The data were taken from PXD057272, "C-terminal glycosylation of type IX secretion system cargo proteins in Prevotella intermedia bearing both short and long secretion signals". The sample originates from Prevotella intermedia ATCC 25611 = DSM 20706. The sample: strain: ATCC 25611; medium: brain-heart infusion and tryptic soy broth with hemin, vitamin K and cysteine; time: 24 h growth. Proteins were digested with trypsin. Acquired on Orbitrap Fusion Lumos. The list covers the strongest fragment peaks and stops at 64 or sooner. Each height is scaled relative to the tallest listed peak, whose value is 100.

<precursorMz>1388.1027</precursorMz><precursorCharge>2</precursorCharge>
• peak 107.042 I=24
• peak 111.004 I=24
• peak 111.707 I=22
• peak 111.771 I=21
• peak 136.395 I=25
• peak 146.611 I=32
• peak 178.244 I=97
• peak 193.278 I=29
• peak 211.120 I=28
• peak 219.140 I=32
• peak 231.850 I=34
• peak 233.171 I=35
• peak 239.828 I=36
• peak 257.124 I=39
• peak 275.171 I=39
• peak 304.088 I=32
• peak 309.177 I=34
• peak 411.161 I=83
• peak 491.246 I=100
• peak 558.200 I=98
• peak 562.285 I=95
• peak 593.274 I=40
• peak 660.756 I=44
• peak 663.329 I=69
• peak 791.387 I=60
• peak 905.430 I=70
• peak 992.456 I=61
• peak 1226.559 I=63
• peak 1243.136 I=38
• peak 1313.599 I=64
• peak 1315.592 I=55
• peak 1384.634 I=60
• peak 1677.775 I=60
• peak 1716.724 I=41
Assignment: QQNGM[Oxidation]VEQQM[Oxidation]NAASSFSNQTASEQK (99%)
Modified residues: oxidation on M5 and oxidation on M10; Elemental formula: C109H175N35O46S2; Monoisotopic mass: 2774.1872 Da; Share of listed intensity explained: 56%; Backbone bonds with an ion: 12 of 24; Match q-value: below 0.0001; Observed mass: 2774.191 Da; Stretches of unproven order: N3-Q9, M10-A12, S15-F16, S22-E23, Q24-K25
Peak annotations:
ion	m/z
b2+	257.124
y2+	275.171
b4-NH3+	411.161
y4+	491.246
b5-NH3+	558.200
y5+	562.285
y6+	663.329
y7+	791.387
y8+	905.430
y9+	992.456
y11+	1226.559
y12+	1313.599
y13+	1384.634
y16+	1716.724